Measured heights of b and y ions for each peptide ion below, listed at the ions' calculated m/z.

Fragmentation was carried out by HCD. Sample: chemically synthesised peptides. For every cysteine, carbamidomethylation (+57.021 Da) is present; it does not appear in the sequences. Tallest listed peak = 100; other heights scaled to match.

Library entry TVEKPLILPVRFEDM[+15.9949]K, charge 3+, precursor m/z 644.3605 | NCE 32
147.11, 15 "y1" | 201.12, 59 "b2" | 294.15, 55 "y2" | 330.17, 16 "b3" | 409.18, 4 "y3" | 458.26, 4 "b4" | 519.26, 9 "y8++" | 555.31, 2 "b5" |
575.80, 7 "y9++" | 632.34, 11 "y10++" | 668.40, 7 "b6" | 685.29, 1 "y5" | 688.88, 9 "y11++" | 737.41, 100 "y12++" | 781.48, 13 "b7" | 801.46, 15 "y13++" |
819.47, 31 "b14++" | 841.39, 2 "y6" | 865.98, 19 "y14++" | 892.98, 1 "b15++" | 894.57, 3 "b8" | 940.46, 2 "y7" | 1037.51, 47 "y8" | 1150.59, 17 "y9" |
1263.68, 10 "y10" | 1376.76, 2 "y11" | 1473.81, 5 "y12"

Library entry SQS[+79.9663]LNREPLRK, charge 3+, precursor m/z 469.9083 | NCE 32
147.11, 5 "y1" | 216.10, 46 "b2" | 257.18, 19 "y4++" | 303.21, 4 "y2" | 383.10, 4 "b3" | 383.67, 2 "b6++" | 399.75, 15 "y6++" | 416.30, 7 "y3" |
456.77, 65 "y7++" | 513.31, 100 "y8++" | 596.81, 49 "y9++" | 642.39, 13 "y5"

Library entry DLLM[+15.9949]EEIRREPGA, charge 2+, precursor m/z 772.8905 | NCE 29
147.08, 5 "y2" | 229.12, 40 "b2" | 244.13, 54 "y3" | 342.20, 22 "b3" | 373.17, 2 "y4" | 399.73, 22 "y7++" | 464.25, 28 "y8++" | 489.24, 6 "b4" |
528.78, 11 "y9++" | 529.27, 20 "y5" | 586.81, 11 "b9++" | 602.29, 3 "y10++" | 651.33, 86 "b10++" | 658.84, 5 "y11++" | 685.37, 3 "y6" | 699.86, 3 "b11++" |
715.38, 100 "y12++" | 728.37, 9 "b12++" | 747.32, 5 "b6" | 798.46, 9 "y7" | 1016.51, 5 "b8" | 1056.54, 5 "y9"

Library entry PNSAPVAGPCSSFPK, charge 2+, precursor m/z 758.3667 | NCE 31
147.11, 3 "y1" | 212.10, 29 "b2" | 244.17, 15 "y2" | 299.14, 31 "b3" | 370.17, 22 "b4" | 391.23, 3 "y3" | 467.22, 3 "b5" | 565.30, 2 "y5" |
566.29, 3 "b6" | 573.78, 8 "y11++" | 637.33, 3 "b7" | 822.38, 12 "y7" | 879.40, 29 "y8" | 950.44, 29 "y9" | 951.44, 8 "b10" | 1049.51, 7 "y10" |
1146.56, 100 "y11" | 1217.60, 8 "y12" | 1304.63, 9 "y13" | 1418.67, 2 "y14"

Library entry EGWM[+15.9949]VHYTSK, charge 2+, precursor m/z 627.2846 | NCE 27
147.11, 41 "y1" | 234.14, 49 "y2" | 335.19, 54 "y3" | 373.15, 13 "b3" | 441.21, 17 "y7++" | 498.26, 70 "y4" | 520.19, 14 "b4" | 534.25, 78 "y8++" |
562.76, 72 "y9++" | 619.25, 12 "b5" | 635.31, 100 "y5" | 734.38, 58 "y6" | 756.31, 18 "b6" | 881.42, 53 "y7" | 919.38, 16 "b7" | 1067.50, 9 "y8" |
1107.46, 7 "b9"

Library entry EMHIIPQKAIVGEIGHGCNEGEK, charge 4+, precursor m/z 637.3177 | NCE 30
147.11, 44 "y1" | 261.09, 50 "b2" | 333.18, 22 "y3" | 398.15, 50 "b3" | 465.69, 20 "y8++" | 511.23, 52 "b4" | 524.78, 26 "b9++" | 550.74, 20 "y10++" |
566.61, 10 "y16+++" | 624.32, 84 "b5" | 641.65, 52 "y18+++" | 643.78, 78 "y12++" | 679.35, 14 "y19+++" | 693.31, 100 "y13++" | 717.04, 20 "y20+++" | 721.37, 16 "b6" |
749.85, 70 "y14++" | 785.37, 62 "y15++" | 793.31, 52 "y7" | 849.43, 54 "b7" | 930.37, 12 "y8" | 961.97, 8 "y18++" | 987.39, 28 "y9" | 1100.48, 12 "y10" |
1286.54, 8 "y12"

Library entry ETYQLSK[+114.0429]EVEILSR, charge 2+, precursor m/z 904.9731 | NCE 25
175.12, 9 "y1" | 231.10, 6 "b2" | 262.15, 26 "y2" | 375.24, 38 "y3" | 394.16, 3 "b3" | 488.32, 26 "y4" | 522.22, 20 "b4" | 587.82, 2 "y9++" |
635.30, 20 "b5" | 644.37, 5 "y10++" | 708.40, 20 "y11++" | 716.43, 24 "y6" | 722.34, 5 "b6" | 789.93, 45 "y12++" | 840.45, 11 "y13++" | 845.47, 39 "y7" |
964.47, 7 "b7" | 1087.61, 31 "y8" | 1093.52, 7 "b8" | 1174.64, 100 "y9" | 1192.58, 11 "b9" | 1287.73, 48 "y10" | 1321.63, 7 "b10" | 1415.79, 10 "y11" |
1434.71, 10 "b11" | 1547.80, 5 "b12" | 1578.85, 3 "y12"

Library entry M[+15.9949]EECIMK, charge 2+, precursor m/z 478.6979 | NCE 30
147.11, 100 "y1" | 277.09, 24 "b2" | 278.15, 81 "y2" | 391.24, 17 "y3" | 406.13, 18 "b3" | 551.27, 51 "y4" | 566.16, 15 "b4" | 679.24, 6 "b5" |
680.31, 87 "y5" | 809.35, 39 "y6"

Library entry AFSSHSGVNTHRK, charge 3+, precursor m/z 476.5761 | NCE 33
147.11, 11 "y1" | 219.11, 19 "b2" | 220.64, 4 "y3++" | 271.16, 5 "y4++" | 303.21, 7 "y2" | 328.19, 8 "y5++" | 406.23, 7 "y7++" | 440.27, 16 "y3" |
449.75, 23 "y8++" | 518.28, 47 "y9++" | 530.24, 3 "b5" | 541.32, 12 "y4" | 561.79, 26 "y10++" | 605.31, 100 "y11++" | 655.36, 26 "y5" | 674.29, 6 "b7" |
678.84, 18 "y12++" | 754.43, 5 "y6" | 773.36, 4 "b8" | 811.45, 25 "y7" | 898.49, 41 "y8"